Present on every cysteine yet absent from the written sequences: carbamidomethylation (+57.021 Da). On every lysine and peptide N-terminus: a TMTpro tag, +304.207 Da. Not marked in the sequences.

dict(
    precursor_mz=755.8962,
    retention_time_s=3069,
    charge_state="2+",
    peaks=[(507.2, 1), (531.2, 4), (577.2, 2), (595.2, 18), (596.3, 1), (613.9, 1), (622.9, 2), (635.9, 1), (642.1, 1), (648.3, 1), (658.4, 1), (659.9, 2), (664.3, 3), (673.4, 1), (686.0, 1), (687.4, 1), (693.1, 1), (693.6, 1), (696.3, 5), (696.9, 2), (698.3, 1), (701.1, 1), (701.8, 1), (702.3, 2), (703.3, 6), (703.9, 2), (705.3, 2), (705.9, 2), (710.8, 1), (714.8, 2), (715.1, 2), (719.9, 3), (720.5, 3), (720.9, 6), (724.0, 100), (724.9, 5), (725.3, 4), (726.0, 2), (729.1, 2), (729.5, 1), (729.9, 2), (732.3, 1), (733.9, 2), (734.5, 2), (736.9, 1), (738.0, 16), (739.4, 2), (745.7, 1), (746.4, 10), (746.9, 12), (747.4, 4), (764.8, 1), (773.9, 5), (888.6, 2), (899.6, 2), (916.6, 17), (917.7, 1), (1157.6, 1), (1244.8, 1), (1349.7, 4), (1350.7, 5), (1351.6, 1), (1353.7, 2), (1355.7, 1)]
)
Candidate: ARVDGLPGSSM[Oxidation]T
Match confidence: near certain, 99%
Modifications: oxidation on M11
Molecular formula: C56[13C]7H108N16[15N]2O22S
Theoretical neutral mass: 1509.7782 Da
Error: -0.2 ppm
Backbone bonds with an ion: 2 of 11
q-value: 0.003
Source protein: Putative secreted protein (KY5_0310c, A0A291Q1F6)
Taxon: Streptomyces formicae
Neutral mass: 1509.778 Da
Peptide ends: one end was not made by the enzyme
Residues whose order the peaks leave open: A1-D4, G5-L6, P7-T12
Fragment matches:
mz,ion
595.2,y6
746.4,b4
916.6,b6
746.9,precursor-H2O²⁺
596.3,y6 iso1
917.7,b6 iso1

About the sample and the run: Taxon: Streptomyces formicae. Sample details: material: whole-cell biomass; medium: SFM agar; time: 5 days growth. The digest was prepared with trypsin. MS instrument: Orbitrap Eclipse | fragmentation: CID. The fragment scans are low resolution (about ±0.5 m/z).